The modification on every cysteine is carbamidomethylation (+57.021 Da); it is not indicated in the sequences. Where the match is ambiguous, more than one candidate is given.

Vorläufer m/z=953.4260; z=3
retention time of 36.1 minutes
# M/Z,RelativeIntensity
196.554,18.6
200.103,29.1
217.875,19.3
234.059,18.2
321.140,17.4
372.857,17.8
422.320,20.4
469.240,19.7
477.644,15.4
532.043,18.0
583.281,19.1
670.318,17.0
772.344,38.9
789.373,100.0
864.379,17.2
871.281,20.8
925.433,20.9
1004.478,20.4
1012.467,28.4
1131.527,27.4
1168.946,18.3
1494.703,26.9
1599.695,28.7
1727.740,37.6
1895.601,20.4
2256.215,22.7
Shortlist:
- AQTSPASHEGSVSDSSAQPSSAPGSINNST	tentative, 60%
Assigned peaks: [(321.14, "y3 +NST"), (789.37, "y8"), (1131.53, "y12"), (200.10, "b2 +AQ"), (1599.70, "b17"), (1727.74, "b18 +Q"), (864.38, "b18^2+"), (772.34, "y8-NH3"), (469.24, "int(PGSIN)"), (583.28, "int(PGSINN)")]

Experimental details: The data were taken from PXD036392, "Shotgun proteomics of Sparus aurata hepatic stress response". The specimen is from Sparus aurata. The sample: material: liver; trial: overcrowding; time: 54 days. Enzyme: trypsin. Mass spectrometer: Q Exactive.